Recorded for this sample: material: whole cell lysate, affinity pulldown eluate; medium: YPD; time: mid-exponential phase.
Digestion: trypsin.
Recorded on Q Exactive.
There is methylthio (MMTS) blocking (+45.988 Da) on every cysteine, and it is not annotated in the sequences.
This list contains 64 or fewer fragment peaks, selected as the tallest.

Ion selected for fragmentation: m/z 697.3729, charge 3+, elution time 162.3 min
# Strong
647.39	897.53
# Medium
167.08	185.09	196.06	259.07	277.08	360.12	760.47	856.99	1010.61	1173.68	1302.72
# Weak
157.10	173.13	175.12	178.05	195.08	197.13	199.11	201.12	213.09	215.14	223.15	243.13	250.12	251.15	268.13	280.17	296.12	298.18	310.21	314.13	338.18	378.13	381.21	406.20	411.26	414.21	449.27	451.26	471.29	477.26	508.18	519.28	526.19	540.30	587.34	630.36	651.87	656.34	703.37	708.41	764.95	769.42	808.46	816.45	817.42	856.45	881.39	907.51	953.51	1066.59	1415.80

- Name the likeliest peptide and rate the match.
  EM[+15.9949]TPSILEYLHIPVIYR
Match probability: 99%

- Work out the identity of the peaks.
  PS-CO internal = 157.10, PS-H2O internal = 167.08, SI-CO internal = 173.13, y1 = 175.12, PS internal = 185.09, PV internal = 197.13, TP internal = 199.11, SI internal = 201.12, b2-CH4SO = 213.09, LE-CO internal = 215.14, LH-CO internal = 223.15, LE internal = 243.13, LH internal = 251.15, b2-H2O = 259.07, b2 = 277.08, PSI-H2O internal = 280.17, PSI internal = 298.18, IPV internal = 310.21, b3-CH4SO = 314.13, y2 = 338.18, b3-H2O = 360.12, b3 = 378.13, LEY internal = 406.20, PSIL internal = 411.26, YLH internal = 414.21, y7++ = 449.27, y3 = 451.26, ILEY internal = 519.28, PSILE internal = 540.30, y9++ = 587.34, y5-NH3 = 630.36, y5 = 647.39, y10++ = 651.87, PSILEY internal = 703.37, y11++ = 708.41, y6 = 760.47, y12++ = 764.95, y13++ = 808.46, y14++ = 856.99, y7 = 897.53, y15++ = 907.51, y8 = 1010.61, y9 = 1173.68, y10 = 1302.72, y11 = 1415.80

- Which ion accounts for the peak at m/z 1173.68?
  The signal at m/z 1173.68 corresponds to y9, namely the last 9 residues (YLHIPVIYR), charge 1+.

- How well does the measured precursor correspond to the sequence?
  Since the calculated m/z is 697.3712, the error works out to +2.4 ppm.

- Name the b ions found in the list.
  b2 and b3.